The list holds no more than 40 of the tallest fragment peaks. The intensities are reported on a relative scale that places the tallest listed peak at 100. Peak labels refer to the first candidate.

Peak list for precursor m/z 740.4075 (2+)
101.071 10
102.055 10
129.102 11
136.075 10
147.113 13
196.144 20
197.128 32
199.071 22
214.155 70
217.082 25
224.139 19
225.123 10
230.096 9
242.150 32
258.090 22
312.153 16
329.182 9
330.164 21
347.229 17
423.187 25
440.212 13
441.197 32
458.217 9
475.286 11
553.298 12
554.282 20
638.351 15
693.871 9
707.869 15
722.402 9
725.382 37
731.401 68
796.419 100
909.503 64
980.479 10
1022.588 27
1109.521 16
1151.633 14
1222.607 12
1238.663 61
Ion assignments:
  147.113 y1
  347.229 y3
  475.286 y4
  638.351 y5
  725.382 y6
  796.419 y7
  909.503 y8
  1022.588 y9
  1151.633 y10
  1238.663 y11
  242.150 b2
  329.182 b3
  129.102 y1-H2O
  224.139 b2-H2O
  225.123 b2-NH3
  312.153 b3-NH3
  440.212 b4-H2O
  441.197 b4-NH3
  553.298 b5-H2O
  554.282 b5-NH3
  101.071 a1
  214.155 a2
  731.401 prec-H2O^2
  199.071 int. SE-H2O
  217.082 int. SE
  330.164 int. LSE
  102.055 imm(E)
  136.075 imm(Y)
Putative peptide: QLSELIASYQSLK (0.99)
Modified residues: none
Molecular formula: C66H110N16O22
Calculated monoisotopic mass: 1478.7981 Da
Precursor mass error: +1.6 ppm
Explained intensity: 80%
Bond coverage: 10 of 12

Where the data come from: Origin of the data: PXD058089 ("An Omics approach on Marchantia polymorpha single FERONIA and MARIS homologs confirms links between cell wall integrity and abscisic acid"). The sample comes from Marchantia polymorpha. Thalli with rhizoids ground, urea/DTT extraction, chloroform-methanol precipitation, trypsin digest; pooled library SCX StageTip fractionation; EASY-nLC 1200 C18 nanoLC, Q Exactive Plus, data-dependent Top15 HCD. Sample conditions: run type: fraction series; material: thallus with rhizoids; pooled conditions: Tak-1, Tak-2, Mpfer-1, Mpmri-1; extract: strong cation exchange fractionation; fraction: SCX fraction 8. Proteolysis: trypsin. How were the spectra acquired? On Q Exactive Plus, using HCD.